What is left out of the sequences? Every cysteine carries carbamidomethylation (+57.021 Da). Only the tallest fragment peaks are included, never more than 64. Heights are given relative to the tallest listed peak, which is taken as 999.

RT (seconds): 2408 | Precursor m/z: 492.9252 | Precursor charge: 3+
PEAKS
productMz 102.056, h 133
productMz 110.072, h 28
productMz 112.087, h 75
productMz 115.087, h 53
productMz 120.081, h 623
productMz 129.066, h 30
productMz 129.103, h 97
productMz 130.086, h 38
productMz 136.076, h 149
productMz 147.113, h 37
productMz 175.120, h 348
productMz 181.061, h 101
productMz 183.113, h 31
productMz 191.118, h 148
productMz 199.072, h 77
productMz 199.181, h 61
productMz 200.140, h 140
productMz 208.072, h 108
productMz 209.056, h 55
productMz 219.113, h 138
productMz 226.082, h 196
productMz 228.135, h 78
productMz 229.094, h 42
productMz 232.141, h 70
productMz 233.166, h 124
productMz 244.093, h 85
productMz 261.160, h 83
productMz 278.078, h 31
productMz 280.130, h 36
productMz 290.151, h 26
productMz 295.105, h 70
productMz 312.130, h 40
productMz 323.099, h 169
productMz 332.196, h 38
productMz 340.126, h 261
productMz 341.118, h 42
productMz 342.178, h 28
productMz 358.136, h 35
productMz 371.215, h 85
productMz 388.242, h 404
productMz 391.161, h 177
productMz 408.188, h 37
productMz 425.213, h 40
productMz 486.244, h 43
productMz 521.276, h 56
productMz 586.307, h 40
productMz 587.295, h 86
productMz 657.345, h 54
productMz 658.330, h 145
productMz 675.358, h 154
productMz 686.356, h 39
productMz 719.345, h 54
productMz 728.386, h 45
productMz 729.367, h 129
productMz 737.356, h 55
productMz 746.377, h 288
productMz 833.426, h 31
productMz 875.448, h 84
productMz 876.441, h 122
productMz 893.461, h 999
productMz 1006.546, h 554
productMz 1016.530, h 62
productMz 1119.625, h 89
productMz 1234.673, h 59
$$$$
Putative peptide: ENNLIFAATDGRR, 0.99
Molecular formula: C62H101N21O21 | Precursor error: +3.8 ppm | Intensity explained: 72% | Bond coverage: 7 of 12 | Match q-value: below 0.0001 | Stretches of unproven order: E1-N2, F6-A7, A8-D10, G11-R12
Annotation: {"175.120": "y1", "388.242": "y3", "675.358": "y6", "893.461": "y8", "1006.546": "y9", "1119.625": "y10", "244.093": "b2", "358.136": "b3", "371.215": "y3-NH3", "486.244": "y4-NH3", "586.307": "y5-H2O", "587.295": "y5-NH3", "657.345": "y6-H2O", "658.330": "y6-NH3", "728.386": "y7-H2O", "729.367": "y7-NH3", "875.448": "y8-H2O", "876.441": "y8-NH3", "226.082": "b2-H2O", "340.126": "b3-H2O", "102.056": "a1", "191.118": "internal FA-CO", "200.140": "internal NL-CO", "219.113": "internal FA", "228.135": "internal NL", "229.094": "internal NN", "233.166": "internal IF-CO", "261.160": "internal IF", "290.151": "internal FAA", "332.196": "internal IFA", "342.178": "internal NNL", "112.087": "imm. R-NH3", "120.081": "imm. F"}

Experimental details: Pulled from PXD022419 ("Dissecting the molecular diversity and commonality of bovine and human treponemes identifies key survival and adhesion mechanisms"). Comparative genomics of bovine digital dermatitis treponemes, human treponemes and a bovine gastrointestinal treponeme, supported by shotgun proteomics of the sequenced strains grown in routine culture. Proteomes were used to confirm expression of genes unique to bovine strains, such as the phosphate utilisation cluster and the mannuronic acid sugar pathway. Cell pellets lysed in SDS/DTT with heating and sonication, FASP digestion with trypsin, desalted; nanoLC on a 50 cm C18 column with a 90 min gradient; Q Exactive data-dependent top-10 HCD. Conditions of this sample: material: cell pellet. Protease used: trypsin. Instrument of acquisition: Q Exactive.